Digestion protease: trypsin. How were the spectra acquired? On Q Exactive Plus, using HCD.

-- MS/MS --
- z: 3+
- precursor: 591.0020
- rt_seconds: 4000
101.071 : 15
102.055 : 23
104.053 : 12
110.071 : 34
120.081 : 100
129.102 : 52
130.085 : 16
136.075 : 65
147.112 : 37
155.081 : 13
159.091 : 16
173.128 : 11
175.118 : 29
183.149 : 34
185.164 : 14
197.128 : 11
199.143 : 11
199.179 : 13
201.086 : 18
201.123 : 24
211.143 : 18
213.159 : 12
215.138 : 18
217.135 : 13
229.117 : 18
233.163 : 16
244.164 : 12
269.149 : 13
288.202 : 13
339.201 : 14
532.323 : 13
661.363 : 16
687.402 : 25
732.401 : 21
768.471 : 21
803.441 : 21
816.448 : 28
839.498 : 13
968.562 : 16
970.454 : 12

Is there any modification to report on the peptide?
No modification to report.

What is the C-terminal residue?
Arginine (R)

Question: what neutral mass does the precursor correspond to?
It is 1769.984 Da, since (m/z − 1.00728) × 3 gives that value.

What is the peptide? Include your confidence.
RQVLLSAAEAAEMILR, very high, 99%

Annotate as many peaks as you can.
175.118 y1; 288.202 y2; 532.323 y4; 661.363 y5; 732.401 y6; 803.441 y7; 768.471 b7; 839.498 b8; 968.562 b9; 101.071 imm(Q); 102.055 imm(E); 104.053 imm(M)

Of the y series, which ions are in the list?
y1, y2, y4, y5, y6 and y7.